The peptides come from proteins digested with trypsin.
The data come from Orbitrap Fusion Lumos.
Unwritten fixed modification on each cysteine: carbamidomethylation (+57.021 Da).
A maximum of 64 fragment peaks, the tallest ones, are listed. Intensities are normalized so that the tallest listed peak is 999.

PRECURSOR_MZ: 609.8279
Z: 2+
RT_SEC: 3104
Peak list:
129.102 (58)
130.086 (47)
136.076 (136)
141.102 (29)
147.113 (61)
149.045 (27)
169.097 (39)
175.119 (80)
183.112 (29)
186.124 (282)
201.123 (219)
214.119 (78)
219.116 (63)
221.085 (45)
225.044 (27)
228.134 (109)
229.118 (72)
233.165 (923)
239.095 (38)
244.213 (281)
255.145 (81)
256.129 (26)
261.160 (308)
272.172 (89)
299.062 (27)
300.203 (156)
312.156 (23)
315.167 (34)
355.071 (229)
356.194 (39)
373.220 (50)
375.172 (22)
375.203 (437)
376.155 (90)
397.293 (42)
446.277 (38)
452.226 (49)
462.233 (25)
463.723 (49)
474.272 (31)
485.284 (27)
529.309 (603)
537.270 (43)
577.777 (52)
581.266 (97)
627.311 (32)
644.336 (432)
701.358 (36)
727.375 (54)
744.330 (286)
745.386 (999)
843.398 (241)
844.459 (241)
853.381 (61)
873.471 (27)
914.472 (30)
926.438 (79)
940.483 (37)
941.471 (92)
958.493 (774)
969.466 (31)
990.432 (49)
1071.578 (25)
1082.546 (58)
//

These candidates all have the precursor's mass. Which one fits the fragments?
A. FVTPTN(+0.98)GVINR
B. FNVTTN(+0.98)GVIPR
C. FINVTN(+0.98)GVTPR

C

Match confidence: 99%
Explained peaks: {"745.386": "y(7)+", "233.165": "a(2)+", "958.493": "y(9)+", "529.309": "y(5)+", "375.203": "b(3)+", "644.336": "y(6)+", "261.160": "b(2)+", "186.124": "internal-NV-CO", "844.459": "y(8)+", "201.123": "internal-VT", "228.134": "internal-IN", "941.471": "y(9)-NH3+", "272.172": "y(2)+", "255.145": "y(2)-NH3+", "175.119": "y(1)+", "214.119": "internal-NV", "727.375": "y(7)-H2O+", "373.220": "y(3)+", "356.194": "y(3)-NH3+", "446.277": "a(4)+", "940.483": "y(9)-H2O+", "315.167": "internal-NVT", "627.311": "y(6)-NH3+", "474.272": "b(4)+", "183.112": "internal-VT-H2O", "1071.578": "y(10)+"}